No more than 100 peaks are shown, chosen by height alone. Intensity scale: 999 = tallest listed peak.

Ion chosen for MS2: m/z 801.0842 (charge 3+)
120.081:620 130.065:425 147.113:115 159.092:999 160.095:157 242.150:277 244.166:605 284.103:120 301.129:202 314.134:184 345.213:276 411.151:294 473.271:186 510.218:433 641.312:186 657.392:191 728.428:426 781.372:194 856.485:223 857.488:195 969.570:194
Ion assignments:
120.081: imm(F)
147.113: y1
159.092: imm(W)
160.095: imm(W) iso1
242.150: int. LQ
244.166: y2
301.129: int. WN
314.134: a3
345.213: y3
411.151: b4-H2O
473.271: y4
510.218: b5-H2O
641.312: b6
657.392: y6
728.428: y7
781.372: b8-H2O
856.485: y8
857.488: y8 iso1
969.570: y9
Peptide: DPESVLSAFSWNVLQAALQTPK (highly likely, 90%)
Formula: C109H169N27O34; Theoretical neutral mass: 2400.2325 Da; Precursor mass error: -0.7 ppm; Share of listed intensity explained: 92%; Bond coverage: 9 of 21; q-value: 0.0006; Residues the ladder does not order: D1-L6, S7-V13, A17-L18

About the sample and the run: Protein cleavage by trypsin.